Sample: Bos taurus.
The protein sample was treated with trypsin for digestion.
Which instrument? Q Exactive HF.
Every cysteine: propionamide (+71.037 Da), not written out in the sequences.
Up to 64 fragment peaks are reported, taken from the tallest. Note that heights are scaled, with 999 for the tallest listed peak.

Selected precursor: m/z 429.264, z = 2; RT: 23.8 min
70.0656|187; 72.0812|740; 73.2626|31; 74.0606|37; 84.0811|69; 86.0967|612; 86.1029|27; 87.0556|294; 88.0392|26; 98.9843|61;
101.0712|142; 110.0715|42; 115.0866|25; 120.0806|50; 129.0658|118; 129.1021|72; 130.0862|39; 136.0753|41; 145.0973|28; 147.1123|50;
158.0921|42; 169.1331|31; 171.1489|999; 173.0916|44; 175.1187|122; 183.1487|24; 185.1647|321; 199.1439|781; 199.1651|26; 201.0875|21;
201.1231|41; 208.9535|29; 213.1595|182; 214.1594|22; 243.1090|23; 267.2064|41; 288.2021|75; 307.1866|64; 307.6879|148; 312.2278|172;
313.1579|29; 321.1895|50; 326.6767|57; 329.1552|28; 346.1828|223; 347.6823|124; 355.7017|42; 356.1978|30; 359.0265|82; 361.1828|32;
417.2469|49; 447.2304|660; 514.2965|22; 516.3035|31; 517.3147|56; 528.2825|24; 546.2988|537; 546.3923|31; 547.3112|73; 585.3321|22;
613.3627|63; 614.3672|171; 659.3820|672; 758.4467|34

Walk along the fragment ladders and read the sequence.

Neutral mass 856.513 Da (precursor m/z 429.264, 2+).

y ions, from the C-terminus, starting at water plus a proton (19.018):
y1 175.1187: +156.1009 = R
y ion 346.1828: +171.0641 = perhaps G + N (order unknown)
y ion 447.2304: +101.0476 = T
y ion 546.2988: +99.0684 = V
y ion 659.3820: +113.0832 = L/I
y ion 758.4467: +99.0647 = V
From: last y ion; to: whole peptide (MH+); difference: 99.07 = V

From a start of one proton (1.007), the b ions read from the N-terminal end:
b2 199.1439: +198.1366 = perhaps V + V
b3 312.2278: +113.0839 = L/I

So far the sequence reads VVLVT[171.0641 Da]R, with masses in place of the unread parts. Leu and Ile weigh the same, so both are written L.

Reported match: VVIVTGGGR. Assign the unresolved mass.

171.0641 Da is GGG, whose residues add up to 171.064.
Calculated mass 856.513 Da; observed 856.513 Da.

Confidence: 99%
What each peak is:
* 72.0812 = imm. V
* 74.0606 = imm. T
* 86.0967 = imm. L/I
* 158.0921 = y1-NH3
* 171.1489 = a2
* 175.1187 = y1
* 185.1647 = int(VI-CO)
* 199.1439 = b2
* 201.1231 = int(VT)
* 213.1595 = int(VI)
* 312.2278 = b3
* 321.1895 = y7-H2O++
* 329.1552 = y4-NH3
* 346.1828 = y4
* 447.2304 = y5
* 528.2825 = y6-H2O
* 546.2988 = y6
* 659.3820 = y7
* 758.4467 = y8